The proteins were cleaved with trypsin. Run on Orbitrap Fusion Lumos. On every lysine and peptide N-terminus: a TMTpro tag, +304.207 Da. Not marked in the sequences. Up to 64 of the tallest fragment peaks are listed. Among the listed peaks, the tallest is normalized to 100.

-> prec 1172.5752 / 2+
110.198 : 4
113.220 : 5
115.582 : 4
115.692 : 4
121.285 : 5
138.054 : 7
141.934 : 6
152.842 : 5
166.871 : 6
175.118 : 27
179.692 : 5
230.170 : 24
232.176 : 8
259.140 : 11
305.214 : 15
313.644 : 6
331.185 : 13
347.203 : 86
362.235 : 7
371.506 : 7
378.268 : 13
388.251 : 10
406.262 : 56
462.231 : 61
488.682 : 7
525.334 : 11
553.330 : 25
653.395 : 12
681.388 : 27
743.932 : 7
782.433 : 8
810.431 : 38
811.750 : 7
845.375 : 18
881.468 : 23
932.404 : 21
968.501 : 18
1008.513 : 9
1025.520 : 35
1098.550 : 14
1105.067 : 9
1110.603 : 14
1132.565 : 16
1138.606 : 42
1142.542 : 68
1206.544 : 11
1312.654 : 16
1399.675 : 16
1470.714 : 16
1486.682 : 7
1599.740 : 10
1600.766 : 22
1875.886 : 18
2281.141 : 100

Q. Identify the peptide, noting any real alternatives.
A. TFQEASGLPISGQM[Oxidation]DDATR
Estimated confidence: secure

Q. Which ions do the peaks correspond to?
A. y1 at 175.118; y3 at 347.203; y4 at 462.231; y11 at 1206.544; b1 at 406.262; b2 at 553.330; b3 at 681.388; b4 at 810.431; b5 at 881.468; b6 at 968.501; b7 at 1025.520; b8 at 1138.606; y2-NH3 at 259.140; y8-CH4SO at 845.375; y9-CH4SO at 932.404; y11-CH4SO at 1142.542; y13-CH4SO at 1312.654; y14-CH4SO at 1399.675; y15-CH4SO at 1470.714; a1 at 378.268; a2 at 525.334; a3 at 653.395; a4 at 782.433; tag ion at 305.214

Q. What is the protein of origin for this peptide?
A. Matrix metalloproteinase-19 (Mmp19, Q9JHI0), residues 60 to 78.

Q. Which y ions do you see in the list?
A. y1, y3, y4 and y11.

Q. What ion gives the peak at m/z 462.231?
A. Assignment for m/z 462.231: y4, i.e. the last 4 residues (DATR), charge 1+.